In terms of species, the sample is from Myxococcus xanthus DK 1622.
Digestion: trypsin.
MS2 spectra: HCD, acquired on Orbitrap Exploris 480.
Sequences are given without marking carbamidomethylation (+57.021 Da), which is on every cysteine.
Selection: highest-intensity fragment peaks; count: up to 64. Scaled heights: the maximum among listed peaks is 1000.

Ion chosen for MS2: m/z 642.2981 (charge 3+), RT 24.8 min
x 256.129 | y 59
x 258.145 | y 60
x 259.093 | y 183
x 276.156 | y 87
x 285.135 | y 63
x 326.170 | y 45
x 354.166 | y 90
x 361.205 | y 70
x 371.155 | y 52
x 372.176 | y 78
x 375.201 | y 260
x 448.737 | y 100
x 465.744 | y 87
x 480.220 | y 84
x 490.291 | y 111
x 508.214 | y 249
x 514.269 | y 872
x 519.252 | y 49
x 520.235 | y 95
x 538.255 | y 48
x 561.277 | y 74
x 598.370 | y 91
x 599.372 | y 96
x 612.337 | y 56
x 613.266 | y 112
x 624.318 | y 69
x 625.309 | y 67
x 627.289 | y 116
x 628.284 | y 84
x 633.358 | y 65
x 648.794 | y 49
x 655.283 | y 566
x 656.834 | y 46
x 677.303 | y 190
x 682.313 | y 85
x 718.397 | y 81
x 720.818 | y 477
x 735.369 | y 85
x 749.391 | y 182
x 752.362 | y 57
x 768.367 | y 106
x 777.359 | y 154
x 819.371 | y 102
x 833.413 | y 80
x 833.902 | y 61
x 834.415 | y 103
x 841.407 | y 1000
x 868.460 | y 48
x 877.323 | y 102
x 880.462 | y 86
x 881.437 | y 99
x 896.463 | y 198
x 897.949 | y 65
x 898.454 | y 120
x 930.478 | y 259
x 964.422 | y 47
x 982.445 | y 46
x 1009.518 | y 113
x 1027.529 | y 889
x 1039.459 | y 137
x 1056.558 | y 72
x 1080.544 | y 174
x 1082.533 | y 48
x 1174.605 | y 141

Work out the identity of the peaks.
519.252 -> y5, 682.313 -> y6 +Y, 819.371 -> y7 +H, 982.445 -> y8 +Y, 1039.459 -> y9 +G, 520.235 -> y9^2, 613.266 -> y10^2 +W, 648.794 -> y11^2 +A, 677.303 -> y12^2 +G, 720.818 -> y13^2 +S, 777.359 -> y14^2 +L, 833.902 -> y15^2 +L, 259.093 -> b2 +EE, 372.176 -> b3 +L, 964.422 -> y8-18, 354.166 -> b3-18, 258.145 -> internal-LSG

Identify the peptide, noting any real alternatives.
EELLSGAWGYHYEGSAR
Reliability: 0.99
Likely interfering peptide: KIPDSAHFPPDIDTLEK, 3+, precursor 641.67. Ions: 276.156 -> y2, 490.291 -> y4, 612.337 -> b6, 718.397 -> y6, 749.391 -> b7, 896.463 -> b8, 930.478 -> y8, 1027.529 -> y9, 1174.605 -> y10